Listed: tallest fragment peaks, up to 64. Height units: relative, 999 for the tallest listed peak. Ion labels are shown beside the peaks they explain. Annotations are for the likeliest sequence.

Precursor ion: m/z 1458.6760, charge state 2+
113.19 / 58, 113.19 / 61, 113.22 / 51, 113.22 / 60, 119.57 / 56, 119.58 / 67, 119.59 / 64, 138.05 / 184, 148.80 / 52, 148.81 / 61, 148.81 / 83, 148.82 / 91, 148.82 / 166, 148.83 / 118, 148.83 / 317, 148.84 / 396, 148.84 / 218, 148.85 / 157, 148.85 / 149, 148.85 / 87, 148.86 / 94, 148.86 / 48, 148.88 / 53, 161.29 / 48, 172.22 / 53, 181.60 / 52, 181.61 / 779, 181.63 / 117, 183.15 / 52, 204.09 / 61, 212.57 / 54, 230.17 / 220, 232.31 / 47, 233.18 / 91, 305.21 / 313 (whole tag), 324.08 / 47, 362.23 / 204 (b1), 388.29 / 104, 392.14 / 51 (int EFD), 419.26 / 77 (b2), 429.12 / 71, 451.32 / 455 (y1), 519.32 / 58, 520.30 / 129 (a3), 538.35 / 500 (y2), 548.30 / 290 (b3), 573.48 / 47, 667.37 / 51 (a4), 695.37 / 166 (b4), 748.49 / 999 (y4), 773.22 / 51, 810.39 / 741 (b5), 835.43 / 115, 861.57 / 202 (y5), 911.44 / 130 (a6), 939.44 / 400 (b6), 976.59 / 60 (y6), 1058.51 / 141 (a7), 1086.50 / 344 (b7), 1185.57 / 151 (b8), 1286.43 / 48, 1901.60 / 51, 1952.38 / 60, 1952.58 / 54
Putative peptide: [TMTpro]-GGEFDEFVNDDT[Phospho]DDDLPISK[TMTpro]
Conf.: 90%
Also possible: none
Modifications: a TMTpro tag on the N-terminus, phosphorylation on T12 and a TMTpro tag on K20 | Theoretical neutral mass: 2915.3247 Da | Mass error: +4.4 ppm | Backbone bonds with an ion: 13 of 19 | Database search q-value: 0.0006 | From protein: RNA polymerase-associated protein CTR9 homolog (CTR9, Q6PD62) | Order not fixed by the main ion series: N9-D14, P17-I18

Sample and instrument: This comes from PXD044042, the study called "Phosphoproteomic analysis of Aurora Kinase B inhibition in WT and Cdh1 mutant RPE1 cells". Sample species: Homo sapiens. Cleavage enzyme: trypsin. The peptide ions were fragmented by HCD; the mass spectrometer was Orbitrap Eclipse.